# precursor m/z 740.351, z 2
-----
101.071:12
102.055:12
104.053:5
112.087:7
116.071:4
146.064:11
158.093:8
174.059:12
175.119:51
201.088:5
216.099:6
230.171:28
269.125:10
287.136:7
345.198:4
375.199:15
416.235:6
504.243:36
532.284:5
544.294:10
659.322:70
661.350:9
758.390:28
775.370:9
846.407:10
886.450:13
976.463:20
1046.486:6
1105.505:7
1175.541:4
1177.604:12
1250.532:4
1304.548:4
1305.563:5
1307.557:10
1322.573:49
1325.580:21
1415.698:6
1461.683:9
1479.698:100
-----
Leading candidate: [+42.0106]-MESNK[+229.1629]DEAER 0.99
Calculated monoisotopic mass: 1478.6874 Da
Cleavages seen: 5 of 9
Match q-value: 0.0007
Precursor neutral mass: 1478.687 Da
Residues the ladder does not order: S3-D6, A8-E9
Matched peaks: y1 at 175.119, y3 at 375.199, y4 at 504.243, y8 at 1177.604, b1 at 174.059, b6 at 976.463, b7 at 1105.505, y1-NH3 at 158.093, y2-NH3 at 287.136, a1 at 146.064, precursor at 1479.698, E immonium at 102.055, M immonium at 104.053, R-NH3 immonium at 112.087, tag ion at 230.171

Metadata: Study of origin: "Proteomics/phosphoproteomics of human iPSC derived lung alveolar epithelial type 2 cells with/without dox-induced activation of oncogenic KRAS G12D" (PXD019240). Origin (species): Homo sapiens. Conditions of this sample: strain: iPSC line with NKX2-1 GFP and SFTPC tdTomato reporters; material: iPSC-derived alveolar epithelial type 2 cells; genotype: doxycycline-inducible KRAS G12D in AAVS1; extract: whole proteome; tmt mix: doxycycline vs vehicle. Protease used: trypsin. Instrument used: Q Exactive HF-X. The peak lists were processed by MaxQuant, which moves fragments of known charge to their 1+ m/z.